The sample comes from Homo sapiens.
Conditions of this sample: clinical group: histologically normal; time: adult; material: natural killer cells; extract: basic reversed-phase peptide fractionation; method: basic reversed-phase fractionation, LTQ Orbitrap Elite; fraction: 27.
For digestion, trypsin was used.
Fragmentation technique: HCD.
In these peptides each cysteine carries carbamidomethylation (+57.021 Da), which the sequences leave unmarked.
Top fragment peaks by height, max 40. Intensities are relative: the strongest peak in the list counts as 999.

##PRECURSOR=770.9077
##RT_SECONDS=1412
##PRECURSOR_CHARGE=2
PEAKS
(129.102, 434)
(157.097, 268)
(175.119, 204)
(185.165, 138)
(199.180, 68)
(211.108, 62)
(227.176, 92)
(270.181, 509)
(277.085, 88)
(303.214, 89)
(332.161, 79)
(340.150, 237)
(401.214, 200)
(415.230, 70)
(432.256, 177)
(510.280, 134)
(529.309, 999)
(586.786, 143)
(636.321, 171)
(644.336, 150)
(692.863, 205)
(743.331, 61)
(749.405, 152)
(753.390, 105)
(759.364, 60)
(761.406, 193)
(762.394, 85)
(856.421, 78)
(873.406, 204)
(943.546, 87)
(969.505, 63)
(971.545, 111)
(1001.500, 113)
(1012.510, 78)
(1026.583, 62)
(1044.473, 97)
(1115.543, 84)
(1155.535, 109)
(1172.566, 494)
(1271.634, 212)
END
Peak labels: 303.21 [y2], 432.26 [y3], 529.31 [y4], 644.34 [y5], 759.36 [y6], 873.41 [y7], 1001.50 [y8], 1115.54 [y9], 1172.57 [y10], 586.79 [y10^2], 1271.63 [y11], 636.32 [y11^2], 692.86 [y12^2], 157.10 [b1], 270.18 [b2], 1012.51 [b9], 415.23 [y3-NH3], 1155.54 [y10-NH3], 129.10 [a1], 762.39 [parent-NH3^2]
Putative peptide: [+43.0058]-ILVGNKNDDPERK (confident)
Modifications: carbamylation on the N-terminus
Protein: Ras-related protein Rab-35 (RAB35, Q15286)
Protein's organism: Homo sapiens
Order not fixed by the main ion series: R12-K13